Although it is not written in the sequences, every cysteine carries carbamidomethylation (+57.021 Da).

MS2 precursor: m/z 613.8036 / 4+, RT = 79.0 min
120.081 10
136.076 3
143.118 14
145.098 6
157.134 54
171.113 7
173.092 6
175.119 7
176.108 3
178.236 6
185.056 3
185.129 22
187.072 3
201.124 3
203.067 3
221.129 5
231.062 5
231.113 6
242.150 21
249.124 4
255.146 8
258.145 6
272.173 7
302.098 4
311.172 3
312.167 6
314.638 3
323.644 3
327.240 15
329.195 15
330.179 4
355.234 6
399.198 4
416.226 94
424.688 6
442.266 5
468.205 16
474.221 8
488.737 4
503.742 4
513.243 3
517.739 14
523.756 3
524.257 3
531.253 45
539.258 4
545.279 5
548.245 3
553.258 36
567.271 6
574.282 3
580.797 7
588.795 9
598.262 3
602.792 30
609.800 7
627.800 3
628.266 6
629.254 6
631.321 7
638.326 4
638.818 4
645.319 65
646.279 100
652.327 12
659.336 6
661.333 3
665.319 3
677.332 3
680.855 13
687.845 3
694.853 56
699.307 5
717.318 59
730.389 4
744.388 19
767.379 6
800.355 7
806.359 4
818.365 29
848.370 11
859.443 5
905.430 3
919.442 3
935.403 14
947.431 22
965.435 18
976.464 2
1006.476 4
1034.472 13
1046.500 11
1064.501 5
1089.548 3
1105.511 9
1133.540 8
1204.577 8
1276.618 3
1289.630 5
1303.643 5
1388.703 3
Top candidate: ALGISPFHEHAEVVFTAN[Deamidated]DSGPR
Chance of being right: 99%
Also possible: -
Modified residues: deamidation on N18; Matched intensity: 72%; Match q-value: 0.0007; Protein match: Transthyretin (TTR, P02766); Residues: 101-123; Taxon: Homo sapiens; Observed mass: 2451.185 Da
Fragment annotation:
646.279: y6
416.226: y4
645.319: b12²⁺
717.318: y7
694.853: b13²⁺
157.134: a2
531.253: y5
818.365: y8
185.129: b2
947.431: y9-H2O
242.150: b3
744.388: b14²⁺
965.435: y9
327.240: a4
329.195: y3
143.118: internal LG-CO
1046.500: y10-H2O
120.081: immonium F
255.146: y2-NH3
175.119: y1
272.173: y2
171.113: internal LG
580.797: b11²⁺
800.355: y8-H2O
231.113: internal FT-H2O
145.098: internal TA-CO
258.145: internal GIS
628.266: y6-H2O
355.234: b4
629.254: y6-NH3
312.167: y3-NH3
173.092: internal TA
231.062: internal N[Deamidated]D
221.129: internal FT-CO
859.443: b16-H2O²⁺
699.307: y7-H2O
1289.630: b12
1064.501: y10
545.279: b10²⁺
442.266: b5
249.124: internal FT
399.198: y4-NH3
302.098: internal AN[Deamidated]D
201.124: internal IS
513.243: y5-H2O
1089.548: b10
323.644: y6²⁺
185.056: internal DS-H2O
203.067: internal DS
187.072: internal AN[Deamidated]
1388.703: b13
314.638: y6-H2O²⁺

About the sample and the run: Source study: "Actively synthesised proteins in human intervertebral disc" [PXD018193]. The analysed material came from Homo sapiens. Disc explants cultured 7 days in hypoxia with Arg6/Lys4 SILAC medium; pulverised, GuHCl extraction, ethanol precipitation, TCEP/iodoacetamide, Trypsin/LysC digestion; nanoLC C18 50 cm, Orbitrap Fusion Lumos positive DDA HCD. Recorded for this sample: material: nucleus pulposus; treatment: ex vivo explant culture with heavy arginine and lysine in hypoxia (1% oxygen); time: 7 days; medium: arginine- and lysine-free alpha-MEM with 10% dialysed FBS, Arg6 and Lys4. Protein digestion was performed with trypsin. Spectra from Orbitrap Fusion Lumos, fragmentation method HCD.